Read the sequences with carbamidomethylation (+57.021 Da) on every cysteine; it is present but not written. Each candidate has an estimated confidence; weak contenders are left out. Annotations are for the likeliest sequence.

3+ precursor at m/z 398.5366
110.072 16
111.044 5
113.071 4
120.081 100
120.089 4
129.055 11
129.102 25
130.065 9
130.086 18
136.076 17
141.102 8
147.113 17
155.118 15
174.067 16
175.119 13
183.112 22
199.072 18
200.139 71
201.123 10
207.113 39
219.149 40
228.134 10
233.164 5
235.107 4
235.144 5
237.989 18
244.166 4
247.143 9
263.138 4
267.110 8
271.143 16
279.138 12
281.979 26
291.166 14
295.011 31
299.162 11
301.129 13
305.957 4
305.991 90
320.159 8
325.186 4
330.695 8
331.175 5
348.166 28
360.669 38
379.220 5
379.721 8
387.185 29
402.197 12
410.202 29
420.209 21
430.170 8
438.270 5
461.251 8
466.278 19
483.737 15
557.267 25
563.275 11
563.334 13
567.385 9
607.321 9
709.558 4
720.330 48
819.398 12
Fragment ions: y1 (147.113), y3 (291.166), y4 (420.209), y5 (557.267), y5++ (279.138), y6 (720.330), y6++ (360.669), y7 (819.398), y7++ (410.202), y8++ (483.737), b2 (228.134), y1-H2O (129.102), y1-NH3 (130.086), y4-H2O (402.197), a2 (200.139), int. FV-CO (219.149), int. VY-CO (235.144), int. FV (247.143), int. VY (263.138), int. HE (267.110), int. YH (301.129), int. YHE (430.170), imm H (110.072), imm F (120.081), imm Y (136.076)
Top hit: NLFVYHESGK (prob. 99%)
Mods: none | Molecular formula: C55H80N14O16 | Calculated monoisotopic mass: 1192.5877 Da | Bond coverage: 7 of 9 | From protein: Arf-GAP with dual PH domain-containing protein 2 (ADAP2, Q9NPF8) | Position in protein: 210-219 | Organism: Homo sapiens | Measured neutral mass: 1192.588 Da | Residues the ladder does not order: N1-L2, S8-G9

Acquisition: Species: Homo sapiens. Proteolysis was carried out with trypsin. These are HCD spectra.